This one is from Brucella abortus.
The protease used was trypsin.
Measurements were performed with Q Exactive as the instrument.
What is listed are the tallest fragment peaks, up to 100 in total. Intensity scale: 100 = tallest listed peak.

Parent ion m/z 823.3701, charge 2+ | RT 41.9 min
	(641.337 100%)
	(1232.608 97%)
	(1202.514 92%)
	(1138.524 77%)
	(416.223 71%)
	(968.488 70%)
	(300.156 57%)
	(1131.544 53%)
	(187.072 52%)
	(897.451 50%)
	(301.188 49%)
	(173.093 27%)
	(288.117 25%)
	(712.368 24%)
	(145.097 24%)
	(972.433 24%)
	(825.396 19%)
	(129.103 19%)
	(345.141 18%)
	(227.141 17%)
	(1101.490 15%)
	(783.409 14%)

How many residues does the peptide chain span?
The peptide is 15 residues long.

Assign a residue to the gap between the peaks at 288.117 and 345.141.
gap=57.024; residue=glycine (G); residue mass=57.021

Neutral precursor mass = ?
Result 1644.726 Da; calc: (m/z − 1.00728) × 2.

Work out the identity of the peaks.
825.40,y7
972.43,y8 +M(+15.99)
1101.49,y9 +E
1202.51,y10 +T
173.09,b2 +TA
288.12,b3 +D
345.14,b4 +G
129.10,y1-H2O
1138.52,y10-CH4SO
145.10,a2

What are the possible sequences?
TADGVTEM(+15.99)TTDDVFK, 99%
Likely interfering peptide: GELITYANAAPQPGSR (2+, m/z 822.92): b2 187.07, b3 300.16, y4 416.22, y6 641.34, y7 712.37, y8 783.41, y9 897.45, y10 968.49, y12 1232.61